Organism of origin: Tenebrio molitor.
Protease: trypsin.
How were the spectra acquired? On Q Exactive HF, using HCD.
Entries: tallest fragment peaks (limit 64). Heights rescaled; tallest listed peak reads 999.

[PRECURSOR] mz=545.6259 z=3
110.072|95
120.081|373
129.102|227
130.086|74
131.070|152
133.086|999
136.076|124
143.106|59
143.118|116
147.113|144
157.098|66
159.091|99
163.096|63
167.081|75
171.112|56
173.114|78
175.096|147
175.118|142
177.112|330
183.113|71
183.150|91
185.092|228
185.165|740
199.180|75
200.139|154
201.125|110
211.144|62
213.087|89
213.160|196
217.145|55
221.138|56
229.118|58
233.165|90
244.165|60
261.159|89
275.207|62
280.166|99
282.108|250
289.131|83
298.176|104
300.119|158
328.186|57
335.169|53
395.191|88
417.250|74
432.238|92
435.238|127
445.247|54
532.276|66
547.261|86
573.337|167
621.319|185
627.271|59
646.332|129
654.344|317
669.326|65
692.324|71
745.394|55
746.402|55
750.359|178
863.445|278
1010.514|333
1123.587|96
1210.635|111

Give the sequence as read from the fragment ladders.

The precursor ion at m/z 545.6259 carries charge 3+, so its neutral mass is 1633.856 Da.

From a start of water plus a proton (19.018), the y ions read from the C-terminal end:
y1 147.113: +128.095 = K
y2 275.207: +128.094 = K
y3 435.238: +160.031 = C(+57.02)
y4 621.319: +186.081 = W
y5 750.359: +129.040 = E
y6 863.445: +113.086 = L/I
y7 1010.514: +147.069 = F
y8 1123.587: +113.073 = L/I
y9 1210.635: +87.048 = S
Whole peptide (MH+) minus the last y ion: 424.23 = an unread stretch

b ladder as read from the N-terminus, with a proton (1.007) as the base:
b2 213.160: +212.153 = a gap that could be L/I + V
b3 328.186: +115.026 = D

b 328.186 plus y 1210.635 differs from the neutral mass plus two protons by 97.05 = P

That gives {212.153}DPSLFLEWC(cam)KK; these steps do not settle the rest. I and L are not distinguished.

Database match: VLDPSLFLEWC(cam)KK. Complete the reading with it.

- VL: calculated 212.152, observed 212.153
Total: 1633.854 Da calculated, 1633.856 Da from the precursor.

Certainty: confident
Fragment annotation:
147.113 → y1 +K
275.207 → y2 +K
435.238 → y3 +C(cam)
621.319 → y4 +W
750.359 → y5 +E
863.445 → y6 +L
1010.514 → y7 +F
1123.587 → y8 +L
1210.635 → y9 +S
654.344 → y10++ +P
213.160 → b2 +VL
328.186 → b3 +D
129.102 → y1-H2O
130.086 → y1-NH3
185.165 → a2
280.166 → internal PSL-H2O
282.108 → internal DPS-H2O
298.176 → internal PSL
300.119 → internal DPS
445.247 → internal PSLF
120.081 → imm F
159.091 → imm W
Probably mixed in: GLVTESGELVVDAWR, charge 3, m/z 544.29; its peaks: b2 171.112, y1 175.118, y3 432.238, y4 547.261, y5 646.332, y6 745.394